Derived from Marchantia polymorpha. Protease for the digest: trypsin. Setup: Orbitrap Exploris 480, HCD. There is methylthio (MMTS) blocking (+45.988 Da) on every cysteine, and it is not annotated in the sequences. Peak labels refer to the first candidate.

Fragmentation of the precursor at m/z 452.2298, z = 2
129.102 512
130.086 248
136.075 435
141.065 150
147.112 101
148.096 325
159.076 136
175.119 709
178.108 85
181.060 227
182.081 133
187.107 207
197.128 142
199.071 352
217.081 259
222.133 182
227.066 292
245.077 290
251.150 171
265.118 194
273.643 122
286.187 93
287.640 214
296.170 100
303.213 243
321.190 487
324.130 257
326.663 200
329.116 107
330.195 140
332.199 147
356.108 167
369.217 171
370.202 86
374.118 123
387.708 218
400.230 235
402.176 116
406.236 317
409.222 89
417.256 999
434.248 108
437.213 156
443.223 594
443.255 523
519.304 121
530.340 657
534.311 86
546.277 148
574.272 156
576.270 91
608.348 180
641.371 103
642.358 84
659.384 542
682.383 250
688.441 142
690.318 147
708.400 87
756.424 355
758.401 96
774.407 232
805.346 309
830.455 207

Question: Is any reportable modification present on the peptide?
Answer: No.

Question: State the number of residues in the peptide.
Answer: Peptide length = 7 residues.

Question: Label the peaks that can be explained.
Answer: 175.119: y1 +R, 303.213: y2 +K, 417.256: y3 +N, 530.340: y4 +I, 659.384: y5 +E, 330.195: y5(2+), 774.407: y6 +D, 387.708: y6(2+), 245.077: b2 +ED, 374.118: b3 +E, 286.187: y2-17, 400.230: y3-17, 641.371: y5-18, 642.358: y5-17, 321.190: y5-18(2+), 227.066: b2-18, 356.108: b3-18, 217.081: a2, 443.223: parent-18(2+)

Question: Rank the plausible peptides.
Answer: EDEINKR (prob. 0.99)

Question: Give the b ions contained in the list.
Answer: b2 and b3.